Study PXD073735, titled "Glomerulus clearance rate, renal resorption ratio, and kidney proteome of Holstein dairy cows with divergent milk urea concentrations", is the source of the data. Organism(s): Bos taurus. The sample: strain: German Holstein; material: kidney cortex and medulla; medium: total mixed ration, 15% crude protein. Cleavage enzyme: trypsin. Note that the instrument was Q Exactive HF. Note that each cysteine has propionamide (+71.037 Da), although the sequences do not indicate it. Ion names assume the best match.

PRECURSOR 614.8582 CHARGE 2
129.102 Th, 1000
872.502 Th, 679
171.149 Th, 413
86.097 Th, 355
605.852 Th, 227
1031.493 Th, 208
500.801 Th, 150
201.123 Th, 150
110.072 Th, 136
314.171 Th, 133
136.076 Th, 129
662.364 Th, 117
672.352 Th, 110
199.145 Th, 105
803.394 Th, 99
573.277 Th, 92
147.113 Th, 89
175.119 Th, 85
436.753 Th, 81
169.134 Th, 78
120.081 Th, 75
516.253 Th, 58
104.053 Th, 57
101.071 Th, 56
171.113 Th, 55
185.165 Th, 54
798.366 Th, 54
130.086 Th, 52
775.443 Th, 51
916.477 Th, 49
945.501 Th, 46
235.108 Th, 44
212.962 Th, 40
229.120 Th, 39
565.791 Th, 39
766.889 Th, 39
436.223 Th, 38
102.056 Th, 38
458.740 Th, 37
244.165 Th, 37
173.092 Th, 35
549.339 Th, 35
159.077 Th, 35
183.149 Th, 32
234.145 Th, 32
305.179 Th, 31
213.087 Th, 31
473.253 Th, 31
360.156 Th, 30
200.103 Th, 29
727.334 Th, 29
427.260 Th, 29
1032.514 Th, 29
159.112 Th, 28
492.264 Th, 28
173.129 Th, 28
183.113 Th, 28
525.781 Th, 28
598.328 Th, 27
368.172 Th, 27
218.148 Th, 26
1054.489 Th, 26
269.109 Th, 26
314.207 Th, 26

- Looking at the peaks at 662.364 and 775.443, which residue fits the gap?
  The spacing of 113.079 matches leucine or isoleucine (L/I), whose residue mass is 113.084.

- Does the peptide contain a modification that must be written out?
  Negative.

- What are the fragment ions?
  y8 872.502
Imm-L/I 86.097
precursor-H2O++ 605.852
y9++ 500.801
a2 201.123
y6 662.364
y1 175.119
y8++ 436.753
Imm-M 104.053
y7 775.443
b2 229.120
a1 102.056
b5-H2O 549.339
y4 492.264

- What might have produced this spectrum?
  EVKPLGLSVMR
Probability correct: 0.98
Further peaks fit a co-eluting peptide: VVDLMVHMASK [z=2] - y1 147.113, b2 199.145, y2 234.145, y3 305.179, b3 314.171, y4 436.223, y5 573.277, y6 672.352, y7 803.394, y8 916.477, y9 1031.493